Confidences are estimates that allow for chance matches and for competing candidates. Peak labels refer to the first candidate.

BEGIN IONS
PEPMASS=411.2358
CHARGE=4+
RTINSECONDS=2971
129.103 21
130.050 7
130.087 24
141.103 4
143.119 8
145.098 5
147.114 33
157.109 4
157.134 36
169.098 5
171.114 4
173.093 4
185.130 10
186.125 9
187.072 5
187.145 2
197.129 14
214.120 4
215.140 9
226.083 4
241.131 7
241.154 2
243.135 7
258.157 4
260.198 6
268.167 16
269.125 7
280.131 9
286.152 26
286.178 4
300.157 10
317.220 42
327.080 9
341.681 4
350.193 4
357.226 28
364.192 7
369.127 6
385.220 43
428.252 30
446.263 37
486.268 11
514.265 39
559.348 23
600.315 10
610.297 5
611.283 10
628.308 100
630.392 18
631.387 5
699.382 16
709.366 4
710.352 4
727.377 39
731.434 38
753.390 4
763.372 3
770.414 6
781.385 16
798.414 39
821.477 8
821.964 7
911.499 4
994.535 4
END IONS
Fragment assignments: y1 (147.114), y2 (260.198), y3 (317.220), y4 (446.263), y5 (559.348), y6 (630.392), y7 (731.434), b2 (286.152), b3 (385.220), b4 (514.265), b5 (628.308), b6 (727.377), b6++ (364.192), b7 (798.414), b8 (911.499), y1-H2O (129.103), y1-NH3 (130.087), y4-H2O (428.252), b2-NH3 (269.125), b5-H2O (610.297), b5-NH3 (611.283), b6-H2O (709.366), b6-NH3 (710.352), b7-NH3 (781.385), b9-H2O (994.535), a2 (258.157), a3 (357.226), a4 (486.268), a5 (600.315), a6 (699.382), a7 (770.414), int. VA-CO (143.119), int. TA-CO (145.098), int. AI-CO (157.134), int. VA (171.114), int. TA (173.093), int. AI (185.130), int. NV-CO (186.125), int. EG (187.072), int. IT-CO (187.145), int. IT-H2O (197.129), int. NV (214.120), int. IT (215.140), int. LE (243.135), int. AIT-H2O (268.167), int. AIT (286.178), int. LEG (300.157)
Peptide call: REVENVAITALEGLK
Confidence: 99%
Runners-up: none
Modifications: none | Calculated monoisotopic mass: 1640.9097 Da | Matched intensity: 90% | Bonds covered: 13 of 14 | Neutral mass: 1640.914 Da | Order not shown by the fragments: R1-E2

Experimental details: The sample under study is from Homo sapiens. The protease used was trypsin. The experiment used HCD for fragmentation.